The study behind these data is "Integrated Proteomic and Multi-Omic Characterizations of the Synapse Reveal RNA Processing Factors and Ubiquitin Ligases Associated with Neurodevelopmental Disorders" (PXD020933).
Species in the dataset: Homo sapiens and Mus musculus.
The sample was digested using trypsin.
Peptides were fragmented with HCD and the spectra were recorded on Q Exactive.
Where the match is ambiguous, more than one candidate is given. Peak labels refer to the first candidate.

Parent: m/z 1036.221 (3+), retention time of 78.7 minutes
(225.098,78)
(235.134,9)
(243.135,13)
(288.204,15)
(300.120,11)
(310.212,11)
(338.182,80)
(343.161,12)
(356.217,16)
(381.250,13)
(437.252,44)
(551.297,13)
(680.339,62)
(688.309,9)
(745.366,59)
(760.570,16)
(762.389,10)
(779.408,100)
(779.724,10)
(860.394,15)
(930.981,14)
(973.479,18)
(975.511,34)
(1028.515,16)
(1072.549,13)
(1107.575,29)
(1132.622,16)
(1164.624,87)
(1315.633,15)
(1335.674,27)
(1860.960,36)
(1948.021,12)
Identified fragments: 1107.575 = y(9); 1335.674 = y(11); 1860.960 = y(16); 930.981 = y(16)(2+); 1948.021 = y(17); 1164.624 = y(21)(2+); 225.098 = b(2); 338.182 = b(3); 437.252 = b(4); 551.297 = b(5); 680.339 = b(6); 779.408 = b(7); 975.511 = b(9); 1132.622 = y(21)-CH4SO(2+); 762.389 = b(7)-NH3; 300.120 = int. SPD; 310.212 = int. PVL; 343.161 = int. VNE; 381.250 = int. PVLA
Proposed peptide: SHLVNEVPVLASPDLLSEVSEM(ox)KQDLIK
Chance of being right: 0.90
Also possible: none
Mods: oxidation on M22; Formula: C136H228N34O46S; Explained intensity: 75%; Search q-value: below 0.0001; Order not shown by the fragments: S1-H2, P8-V9, L10-A11, P13-S17, E18-V19, S20-K28